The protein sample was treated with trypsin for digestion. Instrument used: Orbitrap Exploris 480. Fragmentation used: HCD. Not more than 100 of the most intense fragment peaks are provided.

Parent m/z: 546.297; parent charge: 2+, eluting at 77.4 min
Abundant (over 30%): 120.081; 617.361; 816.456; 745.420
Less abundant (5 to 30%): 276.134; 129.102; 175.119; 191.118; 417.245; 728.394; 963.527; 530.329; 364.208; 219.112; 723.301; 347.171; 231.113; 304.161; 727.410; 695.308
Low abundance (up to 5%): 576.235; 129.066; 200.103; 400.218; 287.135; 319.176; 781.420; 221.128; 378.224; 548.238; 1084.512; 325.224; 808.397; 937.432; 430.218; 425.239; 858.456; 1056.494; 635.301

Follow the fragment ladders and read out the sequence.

The uncharged mass of the precursor at m/z 546.297 (2+) is 1090.579 Da.

y series from the C-terminal end, starting value H2O + H+ (19.018):
y1 175.119: +156.101 = R
y2 304.161: +129.042 = E
y3 417.245: +113.084 = L/I
y4 530.329: +113.084 = L/I
y5 617.361: +87.032 = S
y6 745.420: +128.059 = Q
y7 816.456: +71.036 = A
y8 963.527: +147.071 = F
The whole peptide (MH+) lies 128.06 above the last y ion, matching a gap, perhaps Q, or A + G

b series, N-terminal residue first, counted from a proton (1.007):
b ion 129.066: +128.059 = a gap, perhaps Q, or A + G
b ion 276.134: +147.068 = F
b ion 347.171: +71.037 = A

What the steps support is <128.059>FAQSLLER; they leave the rest open. Read L as L or I.

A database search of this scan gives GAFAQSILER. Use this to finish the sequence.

128.059 Da is GA, whose residues add up to 128.059.
The whole peptide comes to 1090.577 Da, against 1090.579 measured.

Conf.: high
Peak identities:
- imm(F), 120.081
- b(2), 129.066
- y(1), 175.119
- int AF-CO, 191.118
- int AQ, 200.103
- int AF, 219.112
- b(3), 276.134
- y(2)-NH3, 287.135
- y(2), 304.161
- a(4), 319.176
- b(4), 347.171
- y(6)-H2O(2+), 364.208
- y(3)-NH3, 400.218
- y(3), 417.245
- y(4), 530.329
- y(5), 617.361
- y(6)-H2O, 727.410
- y(6)-NH3, 728.394
- y(6), 745.420
- y(7), 816.456
- y(8), 963.527